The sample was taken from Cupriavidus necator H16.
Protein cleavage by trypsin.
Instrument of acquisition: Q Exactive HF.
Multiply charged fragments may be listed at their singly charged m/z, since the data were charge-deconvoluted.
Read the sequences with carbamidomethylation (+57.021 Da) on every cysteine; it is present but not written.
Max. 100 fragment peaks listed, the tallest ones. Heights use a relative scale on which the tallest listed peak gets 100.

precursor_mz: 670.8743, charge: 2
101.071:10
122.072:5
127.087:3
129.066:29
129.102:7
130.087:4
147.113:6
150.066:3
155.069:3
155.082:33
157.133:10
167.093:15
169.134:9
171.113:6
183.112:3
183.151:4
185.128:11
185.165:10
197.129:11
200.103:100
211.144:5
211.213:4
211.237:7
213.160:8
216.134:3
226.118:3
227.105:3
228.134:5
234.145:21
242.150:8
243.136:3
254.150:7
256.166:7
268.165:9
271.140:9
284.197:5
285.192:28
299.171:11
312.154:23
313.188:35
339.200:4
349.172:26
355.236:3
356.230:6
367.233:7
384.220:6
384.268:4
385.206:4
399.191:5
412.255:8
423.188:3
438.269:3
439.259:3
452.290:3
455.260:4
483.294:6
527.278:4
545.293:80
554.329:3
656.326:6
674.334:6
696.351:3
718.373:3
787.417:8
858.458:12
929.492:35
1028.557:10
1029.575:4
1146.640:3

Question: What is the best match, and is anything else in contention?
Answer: GAALVAALEPVDSK
P(correct): 0.99
Other possibilities: none close

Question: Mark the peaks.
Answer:
101.071 a2
129.066 b2
129.102 y1-H2O
130.087 y1-NH3
147.113 y1
157.133 int. AL-CO
169.134 int. PV-CO
171.113 int. VA
185.128 int. AL
185.165 int. LV-CO
197.129 int. PV
200.103 b3
213.160 int. LV
216.134 y2-H2O
234.145 y2
242.150 int. VAA
243.136 int. LE
256.166 int. AAL
284.197 int. ALV
285.192 a4
312.154 int. PVD
313.188 b4
349.172 y3
355.236 int. AALV
385.206 y7-H2O^2
412.255 b5
439.259 int. LEPV
483.294 b6
527.278 y5-H2O
545.293 y5
554.329 b7
656.326 y6-H2O
674.334 y6
787.417 y7
858.458 y8
929.492 y9
1028.557 y10

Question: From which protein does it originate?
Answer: DUF5666 domain-containing protein (H16_A0496, Q0KEC5), residues 89 to 102.